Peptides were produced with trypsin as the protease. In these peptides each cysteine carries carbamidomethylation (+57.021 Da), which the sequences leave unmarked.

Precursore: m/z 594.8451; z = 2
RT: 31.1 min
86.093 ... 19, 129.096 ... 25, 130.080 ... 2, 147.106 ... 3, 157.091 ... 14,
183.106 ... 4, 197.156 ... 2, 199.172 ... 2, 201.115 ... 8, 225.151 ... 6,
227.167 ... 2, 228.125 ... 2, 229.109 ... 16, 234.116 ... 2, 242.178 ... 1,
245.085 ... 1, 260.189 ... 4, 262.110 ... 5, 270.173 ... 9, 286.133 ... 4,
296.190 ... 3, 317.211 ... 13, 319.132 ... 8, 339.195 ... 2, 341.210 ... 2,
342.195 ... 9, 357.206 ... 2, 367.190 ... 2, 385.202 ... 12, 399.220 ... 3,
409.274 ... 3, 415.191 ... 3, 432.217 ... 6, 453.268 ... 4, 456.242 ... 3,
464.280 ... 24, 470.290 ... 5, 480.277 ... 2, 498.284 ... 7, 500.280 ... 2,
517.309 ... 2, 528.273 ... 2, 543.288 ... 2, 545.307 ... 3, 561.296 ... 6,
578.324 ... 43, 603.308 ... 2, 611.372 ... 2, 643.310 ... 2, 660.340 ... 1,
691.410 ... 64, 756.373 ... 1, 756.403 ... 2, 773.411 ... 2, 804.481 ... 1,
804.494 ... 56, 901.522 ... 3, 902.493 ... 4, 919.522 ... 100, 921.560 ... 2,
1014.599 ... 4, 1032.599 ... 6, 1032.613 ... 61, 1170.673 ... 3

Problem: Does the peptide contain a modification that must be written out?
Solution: No, there is none to report.

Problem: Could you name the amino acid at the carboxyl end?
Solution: Lysine, symbol K.

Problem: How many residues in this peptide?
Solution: 11 residues.

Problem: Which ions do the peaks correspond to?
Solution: 317.211 y(3)+, 464.280 y(4)+, 578.324 y(5)+, 691.410 y(6)+, 804.494 y(7)+, 919.522 y(8)+, 1032.613 y(9)+, 385.202 b(4)+, 498.284 b(5)+, 611.372 b(6)+, 561.296 y(5)-NH3+, 901.522 y(8)-H2O+, 902.493 y(8)-NH3+, 1014.599 y(9)-H2O+, 367.190 b(4)-H2O+, 480.277 b(5)-H2O+, 456.242 int DLLN, 86.093 Imm-L/I

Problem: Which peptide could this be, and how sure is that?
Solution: GVLDLLNFGLK, probability 99%